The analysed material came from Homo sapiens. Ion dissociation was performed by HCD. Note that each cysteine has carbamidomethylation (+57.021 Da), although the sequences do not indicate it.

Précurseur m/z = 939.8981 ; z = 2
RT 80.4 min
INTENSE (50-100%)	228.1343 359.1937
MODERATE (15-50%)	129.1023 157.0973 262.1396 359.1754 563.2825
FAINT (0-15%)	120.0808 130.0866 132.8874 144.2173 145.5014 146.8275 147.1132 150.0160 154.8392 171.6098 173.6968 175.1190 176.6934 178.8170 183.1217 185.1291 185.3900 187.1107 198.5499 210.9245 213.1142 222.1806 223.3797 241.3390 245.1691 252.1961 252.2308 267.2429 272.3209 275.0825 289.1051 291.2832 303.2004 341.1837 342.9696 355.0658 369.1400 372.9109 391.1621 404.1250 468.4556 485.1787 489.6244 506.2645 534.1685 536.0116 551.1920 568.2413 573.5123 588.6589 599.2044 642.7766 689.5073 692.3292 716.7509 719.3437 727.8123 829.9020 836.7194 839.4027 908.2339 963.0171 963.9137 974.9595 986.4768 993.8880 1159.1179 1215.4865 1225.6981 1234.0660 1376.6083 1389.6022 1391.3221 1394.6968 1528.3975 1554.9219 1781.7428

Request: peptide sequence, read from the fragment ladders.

The neutral mass of the precursor (m/z 939.8981, 2+) is 1877.782 Da.

y ions in order from the C-terminus, measured from water plus a proton (19.018):
y1 147.1132: +128.0954 = K
y2 262.1396: +115.0264 = D
y3 359.1937: +97.0541 = P
y4 506.2645: +147.0708 = F
y5 563.2825: +57.0180 = G
y6 692.3292: +129.0467 = E
y7 839.4027: +147.0735 = F
y8 986.4768: +147.0741 = F
y? 1389.6022: +403.1254 = residues not identified by this step
Spacing between the final y ion and MH+: 489.19 = residues not identified by this step

Take a proton (1.007) as the start and read the b series from the N-terminus:
b? 157.0973: +156.0900 = a gap (could be R, or G + V, in either order)
b? 228.1343: +71.0370 = A
b? 359.1754: +131.0411 = M

The complement of y 1389.6022 lies 131.02 from b 359.1754: M

Reading, N- to C-terminus: <156.0900>AMM<403.1254>FFEGFPDK (unresolved stretches are given as masses).

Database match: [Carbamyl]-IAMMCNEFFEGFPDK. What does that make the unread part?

- [Carbamyl]-I: calculated 156.090, observed 156.0900
- C[Carbamidomethyl]NE: calculated 403.116, observed 403.1254
Its calculated mass is 1877.779 Da, and the precursor gives 1877.782.

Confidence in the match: confident, 99%
Fragment annotation: {"y1+": 147.1132, "y2+": 262.1396, "y3+": 359.1937, "y4+": 506.2645, "y5+": 563.2825, "y6+": 692.3292, "y7+": 839.4027, "y8+": 986.4768, "y11+": 1389.6022, "b1+": 157.0973, "b2+": 228.1343, "b3+": 359.1754, "y1-NH3+": 130.0866, "y3-H2O+": 341.1837, "a1+": 129.1023, "internal CN": 275.0825, "internal NEF": 391.1621, "internal CNE": 404.1250, "internal CNEF": 551.1920, "F immonium": 120.0808}